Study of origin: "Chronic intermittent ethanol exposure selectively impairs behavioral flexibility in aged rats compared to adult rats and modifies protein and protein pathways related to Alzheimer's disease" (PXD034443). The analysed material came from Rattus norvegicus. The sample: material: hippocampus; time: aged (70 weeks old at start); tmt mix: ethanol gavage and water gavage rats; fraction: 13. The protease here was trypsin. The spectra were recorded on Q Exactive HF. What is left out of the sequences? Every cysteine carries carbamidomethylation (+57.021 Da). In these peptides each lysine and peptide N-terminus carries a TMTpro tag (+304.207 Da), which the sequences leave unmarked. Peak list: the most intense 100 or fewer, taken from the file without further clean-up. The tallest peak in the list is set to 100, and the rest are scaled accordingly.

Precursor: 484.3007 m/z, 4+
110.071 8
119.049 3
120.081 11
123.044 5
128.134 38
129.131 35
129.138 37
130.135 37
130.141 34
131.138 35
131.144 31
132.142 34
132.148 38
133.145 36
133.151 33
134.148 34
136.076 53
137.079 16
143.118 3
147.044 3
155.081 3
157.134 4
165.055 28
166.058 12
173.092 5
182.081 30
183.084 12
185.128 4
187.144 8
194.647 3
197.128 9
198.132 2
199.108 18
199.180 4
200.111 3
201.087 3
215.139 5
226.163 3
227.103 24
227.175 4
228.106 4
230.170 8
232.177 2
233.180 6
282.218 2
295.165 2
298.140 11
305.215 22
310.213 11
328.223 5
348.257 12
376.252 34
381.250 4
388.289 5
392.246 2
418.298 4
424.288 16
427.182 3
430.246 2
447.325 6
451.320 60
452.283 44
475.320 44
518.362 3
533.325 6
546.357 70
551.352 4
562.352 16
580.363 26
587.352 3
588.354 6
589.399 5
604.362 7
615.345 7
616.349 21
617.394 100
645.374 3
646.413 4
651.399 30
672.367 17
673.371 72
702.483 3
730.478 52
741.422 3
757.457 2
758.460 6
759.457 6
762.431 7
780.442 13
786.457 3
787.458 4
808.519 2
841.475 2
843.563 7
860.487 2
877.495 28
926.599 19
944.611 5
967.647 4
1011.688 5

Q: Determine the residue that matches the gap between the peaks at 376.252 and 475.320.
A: Taking the difference yields 99.068, in agreement with valine (V), residue mass 99.068.

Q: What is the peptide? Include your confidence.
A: {"AVAALLTIPEAEK": "99%"}

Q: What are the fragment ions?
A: 128.134 is reporter, 129.131 is reporter, 129.138 is reporter, 130.135 is reporter, 130.141 is reporter, 131.138 is reporter, 131.144 is reporter, 132.142 is reporter, 132.148 is reporter, 133.145 is reporter, 133.151 is reporter, 134.148 is reporter, 157.134 is int. AL-CO, 173.092 is int. EA-CO, 185.128 is int. AL, 187.144 is int. LT-CO, 197.128 is int. LT-H2O, 198.132 is int. LT-H2O isotope, 199.108 is int. PE-CO, 199.180 is int. LL-CO, 200.111 is int. PE-CO isotope, 201.087 is int. EA, 215.139 is int. LT, 226.163 is y1++, 227.103 is int. PE, 227.175 is int. LL, 228.106 is int. PE isotope, 298.140 is int. PEA, 305.215 is intact tag, 310.213 is int. LLT-H2O, 328.223 is int. LLT, 348.257 is a1, 376.252 is b1, 427.182 is int. PEAE, 430.246 is y5-H2O++, 447.325 is a2, 451.320 is y1, 475.320 is b2, 518.362 is a3, 546.357 is b3, 562.352 is y2-H2O, 580.363 is y2, 589.399 is a4, 617.394 is b4, 651.399 is y3, 702.483 is a5, 730.478 is b5, 762.431 is y4-H2O, 780.442 is y4, 843.563 is b6, 877.495 is y5, 926.599 is b7-H2O, 944.611 is b7

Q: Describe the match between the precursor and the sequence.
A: The m/z calculates to 484.3009, so the error is -0.4 ppm.